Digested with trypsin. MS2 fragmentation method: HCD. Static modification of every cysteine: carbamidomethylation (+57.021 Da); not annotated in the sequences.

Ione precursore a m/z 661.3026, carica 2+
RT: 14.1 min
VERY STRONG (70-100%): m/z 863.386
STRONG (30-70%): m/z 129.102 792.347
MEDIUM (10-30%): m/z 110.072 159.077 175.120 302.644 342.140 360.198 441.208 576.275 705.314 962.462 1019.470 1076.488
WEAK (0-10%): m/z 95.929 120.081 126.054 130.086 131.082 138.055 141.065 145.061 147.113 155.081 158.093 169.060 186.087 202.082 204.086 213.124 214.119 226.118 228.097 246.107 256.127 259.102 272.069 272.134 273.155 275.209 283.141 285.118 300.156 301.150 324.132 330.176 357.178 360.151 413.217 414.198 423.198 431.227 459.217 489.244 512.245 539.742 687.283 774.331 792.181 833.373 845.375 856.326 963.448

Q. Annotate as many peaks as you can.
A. y1 +R (175.120), y3 +AN (360.198), y4 +E (489.244), y5 +S (576.275), y6 +E (705.314), y7 +S (792.347), y8 +A (863.386), y9 +V (962.462), y10 +G (1019.470), y11 +G (1076.488), b2 +TG (159.077), b3 +S (246.107), b5 +GG (360.151), b6 +V (459.217), b10 (833.373), y1-NH3 (158.093), y2-NH3 (272.134), y7-H2O (774.331), y8-H2O (845.375), y8-H2O++ (423.198), b2-H2O (141.065), b3-H2O (228.097), b4-H2O (285.118), b5-H2O (342.140), b6-H2O (441.208), b7-H2O (512.245), a2 (131.082), a6 (431.227), GS internal (145.061), AN internal (186.087), GSG internal (202.082), GGV internal (214.119), GSGG internal (259.102), SGGV internal (301.150)

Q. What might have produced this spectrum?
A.
#1 TGSGGVASESEANR | high, 99%

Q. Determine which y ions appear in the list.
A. y1, y3, y4, y5, y6, y7, y8, y9, y10 and y11.

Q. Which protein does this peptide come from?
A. Splicing factor 3a subunit 2 (EmuJ_000414400, A0A068Y433), residues 11 to 24.

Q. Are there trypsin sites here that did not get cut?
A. Count: 0.

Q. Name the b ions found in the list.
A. b2, b3, b5, b6 and b10.